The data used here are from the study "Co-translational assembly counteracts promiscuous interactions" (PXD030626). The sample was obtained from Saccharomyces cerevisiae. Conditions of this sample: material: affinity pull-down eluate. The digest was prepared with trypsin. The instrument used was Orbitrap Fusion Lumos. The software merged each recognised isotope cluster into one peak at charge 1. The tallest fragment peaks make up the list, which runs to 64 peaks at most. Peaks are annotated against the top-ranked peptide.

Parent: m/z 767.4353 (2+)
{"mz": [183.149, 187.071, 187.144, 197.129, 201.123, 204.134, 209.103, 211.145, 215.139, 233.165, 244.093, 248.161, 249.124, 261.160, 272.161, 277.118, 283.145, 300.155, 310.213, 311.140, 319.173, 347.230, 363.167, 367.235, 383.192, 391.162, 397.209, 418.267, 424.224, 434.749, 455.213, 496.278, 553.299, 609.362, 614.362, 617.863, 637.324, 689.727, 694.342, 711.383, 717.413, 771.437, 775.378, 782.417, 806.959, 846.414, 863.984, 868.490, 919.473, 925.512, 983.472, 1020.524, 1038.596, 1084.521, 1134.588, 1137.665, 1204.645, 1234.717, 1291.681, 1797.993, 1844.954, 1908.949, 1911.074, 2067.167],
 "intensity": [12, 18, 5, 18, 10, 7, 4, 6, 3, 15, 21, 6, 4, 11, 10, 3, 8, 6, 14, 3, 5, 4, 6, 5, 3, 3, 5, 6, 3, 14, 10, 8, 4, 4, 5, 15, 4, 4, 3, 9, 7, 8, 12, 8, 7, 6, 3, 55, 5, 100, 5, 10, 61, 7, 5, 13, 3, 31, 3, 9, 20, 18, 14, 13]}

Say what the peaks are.
319.173 [y(3) +GSR], 771.437 [y(7)], 868.490 [y(8) +P], 434.749 [y(8)^2+], 925.512 [y(9) +G], 1038.596 [y(10) +L], 1137.665 [y(11) +V], 1234.717 [y(12) +P], 617.863 [y(12)^2+], 187.071 [b(2) +GE], 300.155 [b(3) +L], 397.209 [b(4) +P], 496.278 [b(5) +V], 609.362 [b(6) +L], 272.161 [a(3)], 183.149 [LP-CO internal], 197.129 [PV internal], 211.145 [LP internal], 310.213 [LPV internal], 367.235 [PVLG internal]

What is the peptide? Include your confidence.
#1 GELPVLGPPLIEGSR	high

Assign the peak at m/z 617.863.
m/z 617.863: y(12)^2+, the last 12 residues (PVLGPPLIEGSR), charge 2+.

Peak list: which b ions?
b2, b3, b4, b5 and b6.

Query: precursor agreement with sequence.
m/z (calc) = 767.4354; error = -0.1 ppm.